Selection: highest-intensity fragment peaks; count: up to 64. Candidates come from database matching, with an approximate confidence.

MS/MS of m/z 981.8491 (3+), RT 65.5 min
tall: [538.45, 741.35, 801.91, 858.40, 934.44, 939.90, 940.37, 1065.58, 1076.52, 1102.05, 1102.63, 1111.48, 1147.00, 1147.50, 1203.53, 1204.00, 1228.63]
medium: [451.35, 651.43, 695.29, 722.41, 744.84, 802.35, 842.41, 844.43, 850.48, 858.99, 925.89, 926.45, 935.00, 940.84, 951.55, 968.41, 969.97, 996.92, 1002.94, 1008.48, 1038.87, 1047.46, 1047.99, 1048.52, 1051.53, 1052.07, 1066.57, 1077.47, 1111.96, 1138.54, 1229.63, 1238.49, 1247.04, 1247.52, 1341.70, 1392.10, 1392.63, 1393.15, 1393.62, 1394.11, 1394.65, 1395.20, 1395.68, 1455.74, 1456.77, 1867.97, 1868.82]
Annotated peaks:
y1: 451.35
y2: 538.45
y3: 651.43
y4: 722.41
y5: 850.48
y6: 951.55
y7: 1008.48
y8: 1065.58
y9: 1228.63
y10: 1341.70
y11: 1455.74
y15: 1867.97
y15++: 934.44
y16++: 1002.94
y17++: 1051.53
y18++: 1102.05
b4: 741.35
b7: 1076.52
b10++: 695.29
b11++: 744.84
b12++: 801.91
b13++: 858.40
b14++: 939.90
b15++: 968.41
b16++: 996.92
b17++: 1047.46
b18++: 1111.48
b19++: 1147.50
b20++: 1204.00
b21++: 1247.52
b5 or y13++: 842.41
b19-NH3++ or b19-H2O++: 1138.54
y8 13C: 1066.57
b7 13C: 1077.47
y9 13C: 1229.63
y11 13C: 1456.77
y15 13C: 1868.82
Sequence: [+304.2071]-YTGDTPHPSEVNLYGGTQAISK[+304.2071] [99%]
Formula: C118[13C]14H205N29[15N]4O42 | Mass error: -0.6 ppm | Intensity explained: 66% | Cleavages seen: 16 of 21 | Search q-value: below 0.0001 | Organism: Streptomyces formicae | Precursor neutral mass: 2942.525 Da | Stretches of unproven order: Y1-D4, P8-E10

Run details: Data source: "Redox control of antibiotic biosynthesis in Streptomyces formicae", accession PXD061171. Taxon: Streptomyces formicae. Recorded for this sample: material: whole-cell biomass; medium: SFM agar; time: 5 days growth. Proteins were digested with trypsin. Which instrument and fragmentation? Orbitrap Eclipse and CID. Low-resolution MS/MS; allow 0.5 m/z on fragment masses.